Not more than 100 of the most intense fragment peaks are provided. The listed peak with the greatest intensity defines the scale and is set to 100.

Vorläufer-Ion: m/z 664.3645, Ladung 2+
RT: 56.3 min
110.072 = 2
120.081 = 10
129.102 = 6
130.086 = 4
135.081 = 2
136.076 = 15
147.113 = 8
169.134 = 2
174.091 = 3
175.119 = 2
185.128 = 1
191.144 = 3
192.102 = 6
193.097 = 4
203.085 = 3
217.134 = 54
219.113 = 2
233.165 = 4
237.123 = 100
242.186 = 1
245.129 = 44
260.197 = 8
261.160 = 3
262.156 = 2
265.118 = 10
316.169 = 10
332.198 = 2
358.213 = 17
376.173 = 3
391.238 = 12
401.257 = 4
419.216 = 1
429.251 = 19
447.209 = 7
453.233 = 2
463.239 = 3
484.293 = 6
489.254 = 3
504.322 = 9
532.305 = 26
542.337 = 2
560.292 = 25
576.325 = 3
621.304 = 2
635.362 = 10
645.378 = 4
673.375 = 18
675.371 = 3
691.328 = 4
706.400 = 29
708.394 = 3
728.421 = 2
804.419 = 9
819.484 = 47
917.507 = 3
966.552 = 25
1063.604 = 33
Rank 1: TYPFLAMIMLK (confidence 99%)
Elemental formula: C64H102N12O14S2
Mass error: +4.9 ppm
Explained intensity: 89%
Backbone bonds with an ion: 9 of 10
Precursor neutral mass: 1326.714 Da
Order not shown by the fragments: T1-Y2
Fragment assignments: y1 (147.113); y2 (260.197); y3 (391.238); y4 (504.322); y5 (635.362); y6 (706.400); y7 (819.484); y8 (966.552); y9 (1063.604); y9++ (532.305); b2 (265.118); y1-H2O (129.102); y1-NH3 (130.086); y2-H2O (242.186); a2 (237.123); int LA (185.128); int AM (203.085); int PF-CO (217.134); int FL-CO (233.165); int PF (245.129); int FL (261.160); int LAM (316.169); int FLA (332.198); int PFL (358.213); int MIM (376.173); int PFLA (429.251); int AMIM (447.209); int FLAM (463.239); int MIML (489.254); int PFLAM (560.292); int PFLAMI (673.375); immonium F (120.081); immonium Y (136.076)

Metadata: Source species: Homo sapiens. For these spectra the fragmentation method was HCD.